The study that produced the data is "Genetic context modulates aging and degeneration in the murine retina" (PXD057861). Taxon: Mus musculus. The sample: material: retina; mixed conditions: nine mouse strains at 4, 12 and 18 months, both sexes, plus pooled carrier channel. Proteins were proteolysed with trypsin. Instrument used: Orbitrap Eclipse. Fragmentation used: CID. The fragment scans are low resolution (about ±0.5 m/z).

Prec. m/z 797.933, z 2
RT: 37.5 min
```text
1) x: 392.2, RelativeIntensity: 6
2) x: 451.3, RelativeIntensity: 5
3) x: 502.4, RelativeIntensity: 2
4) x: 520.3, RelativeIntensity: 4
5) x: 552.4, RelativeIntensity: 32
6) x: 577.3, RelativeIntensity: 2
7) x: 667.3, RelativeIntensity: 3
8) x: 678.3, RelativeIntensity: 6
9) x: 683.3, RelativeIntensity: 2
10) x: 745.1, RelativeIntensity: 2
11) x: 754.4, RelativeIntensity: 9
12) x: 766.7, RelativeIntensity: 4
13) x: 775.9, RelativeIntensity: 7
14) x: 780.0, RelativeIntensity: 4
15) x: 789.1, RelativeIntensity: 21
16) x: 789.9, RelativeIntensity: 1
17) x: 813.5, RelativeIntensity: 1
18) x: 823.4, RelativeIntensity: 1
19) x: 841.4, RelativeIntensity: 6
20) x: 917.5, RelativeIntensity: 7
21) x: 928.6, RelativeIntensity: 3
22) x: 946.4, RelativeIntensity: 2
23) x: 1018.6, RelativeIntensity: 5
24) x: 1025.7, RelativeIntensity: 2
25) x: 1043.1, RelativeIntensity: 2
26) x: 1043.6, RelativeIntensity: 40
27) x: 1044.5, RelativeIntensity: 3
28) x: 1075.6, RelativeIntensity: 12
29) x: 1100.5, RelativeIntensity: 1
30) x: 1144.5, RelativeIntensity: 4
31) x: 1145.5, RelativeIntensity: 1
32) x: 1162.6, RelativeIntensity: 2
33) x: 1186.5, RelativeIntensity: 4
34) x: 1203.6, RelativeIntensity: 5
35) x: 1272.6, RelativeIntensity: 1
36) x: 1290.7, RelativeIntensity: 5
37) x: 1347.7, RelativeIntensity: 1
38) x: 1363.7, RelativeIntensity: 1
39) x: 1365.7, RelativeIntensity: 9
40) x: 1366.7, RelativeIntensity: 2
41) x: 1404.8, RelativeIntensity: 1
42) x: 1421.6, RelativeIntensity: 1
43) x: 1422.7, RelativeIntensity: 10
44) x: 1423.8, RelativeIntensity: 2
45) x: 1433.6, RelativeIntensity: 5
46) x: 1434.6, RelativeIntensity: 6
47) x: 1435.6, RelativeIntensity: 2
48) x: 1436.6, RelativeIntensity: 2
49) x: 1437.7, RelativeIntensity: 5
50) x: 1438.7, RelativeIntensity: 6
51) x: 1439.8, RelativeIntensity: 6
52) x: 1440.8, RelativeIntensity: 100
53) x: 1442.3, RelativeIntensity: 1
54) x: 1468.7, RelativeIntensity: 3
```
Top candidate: (+304.21)-SQGTYSDTK(+304.21)
Probability: 0.99
Calculated monoisotopic mass: 1593.8495 Da
Intensity explained: 47%
Protein match: Microtubule-associated protein 2 (Map2, P20357)
Position in protein: 63-71
Precursor neutral mass: 1593.851 Da
Residues whose order the peaks leave open: none
Explained peaks: b_1 (392.2), y_1 (451.3), b_2 (520.3), y_2 (552.4), b_3 (577.3), y_3 (667.3), b_4 (678.3), y_4 (754.4), precursor-H2O++ (789.1), b_5 (841.4), y_5 (917.5), b_6 (928.6), y_6 (1018.6), b_7 (1043.6), b_7 13C (1044.5), y_7 (1075.6), b_8 (1144.5), b_8 13C (1145.5), y_8-NH3 (1186.5), y_8 (1203.6)